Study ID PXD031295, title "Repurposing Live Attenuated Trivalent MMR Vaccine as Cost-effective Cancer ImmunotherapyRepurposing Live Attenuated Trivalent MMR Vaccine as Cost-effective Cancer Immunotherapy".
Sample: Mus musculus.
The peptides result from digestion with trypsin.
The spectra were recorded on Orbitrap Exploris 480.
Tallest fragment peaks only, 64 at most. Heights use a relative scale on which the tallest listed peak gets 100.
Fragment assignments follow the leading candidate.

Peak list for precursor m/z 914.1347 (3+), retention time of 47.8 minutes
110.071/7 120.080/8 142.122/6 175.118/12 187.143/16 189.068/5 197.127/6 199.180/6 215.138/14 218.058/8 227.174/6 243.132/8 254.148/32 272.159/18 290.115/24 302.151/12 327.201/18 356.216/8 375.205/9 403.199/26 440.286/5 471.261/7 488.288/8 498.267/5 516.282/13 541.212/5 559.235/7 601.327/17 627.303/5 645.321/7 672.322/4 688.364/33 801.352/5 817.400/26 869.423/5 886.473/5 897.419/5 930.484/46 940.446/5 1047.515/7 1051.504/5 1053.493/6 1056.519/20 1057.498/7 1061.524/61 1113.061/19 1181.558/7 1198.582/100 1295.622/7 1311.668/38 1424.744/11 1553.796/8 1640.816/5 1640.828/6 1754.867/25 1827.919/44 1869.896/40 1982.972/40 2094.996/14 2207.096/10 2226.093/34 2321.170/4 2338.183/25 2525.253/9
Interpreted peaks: y1 175.118; y5 601.327; y6 688.364; y7 817.400; y8 930.484; y9 1061.524; y10 1198.582; y11 1311.668; y12 1424.744; y13 1553.796; y14 1640.828; y15 1754.867; y16 1869.896; y17 1982.972; y18++ 1056.519; y19++ 1113.061; y20 2338.183; b2 215.138; b3 272.159; b4 403.199; b5 516.282; y10-NH3 1181.558; y15-NH3++ 869.423; y18-NH3 2094.996; y18-H2O++ 1047.515; y19-H2O 2207.096; y20-NH3 2321.170; b2-H2O 197.127; b3-H2O 254.148; b5-H2O 498.267; a2 187.143; a4 375.205; a5 488.288; GM internal 189.068; LL-CO internal 199.180; LL internal 227.174; LE internal 243.132; TGM internal 290.115; GML internal 302.151; LLE internal 356.216; H immonium 110.071
Proposed peptide: ITGMLLEIDNSELLHMLESPESLR
ID confidence: 99%
Molecular formula: C118H198N30O40S2 | Mass error: -0.0 ppm | Bonds covered: 19 of 23 | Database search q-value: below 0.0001 | Precursor neutral mass: 2739.382 Da | Order not shown by the fragments: I1-T2, P20-L23